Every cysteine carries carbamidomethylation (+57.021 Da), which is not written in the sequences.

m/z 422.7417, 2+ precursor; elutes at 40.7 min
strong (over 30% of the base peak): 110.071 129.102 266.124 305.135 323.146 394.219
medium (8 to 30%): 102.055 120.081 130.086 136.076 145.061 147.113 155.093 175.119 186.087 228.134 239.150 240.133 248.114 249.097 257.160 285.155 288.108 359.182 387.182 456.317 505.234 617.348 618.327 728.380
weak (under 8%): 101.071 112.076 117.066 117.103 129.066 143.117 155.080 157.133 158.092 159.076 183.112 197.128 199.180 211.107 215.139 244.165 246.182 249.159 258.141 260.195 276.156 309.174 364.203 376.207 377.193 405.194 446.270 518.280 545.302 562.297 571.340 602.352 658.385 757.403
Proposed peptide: VQVLEEK
ID confidence: fairly high, 90%
Modified residues: none
Elemental formula: C37H65N9O13
Intensity explained: 20%
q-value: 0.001
Neutral mass: 843.469 Da
Order not fixed by the main ion series: V1-Q2
Interpreted peaks:
147.113,y1
276.156,y2
405.194,y3
518.280,y4
617.348,y5
228.134,b2
129.102,y1-H2O
130.086,y1-NH3
258.141,y2-H2O
387.182,y3-H2O
728.380,y6-NH3
364.203,y6-H2O^2+
211.107,b2-NH3
101.071,immonium Q
102.055,immonium E

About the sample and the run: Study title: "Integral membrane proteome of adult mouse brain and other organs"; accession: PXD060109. Sample organism: Mus musculus. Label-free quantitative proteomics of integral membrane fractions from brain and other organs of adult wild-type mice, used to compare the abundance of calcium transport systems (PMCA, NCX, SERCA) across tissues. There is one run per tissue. The sample: genotype: wild type; material: lung; extract: integral membrane fraction (carbonate-extracted); time: adult. Digestion was done with trypsin.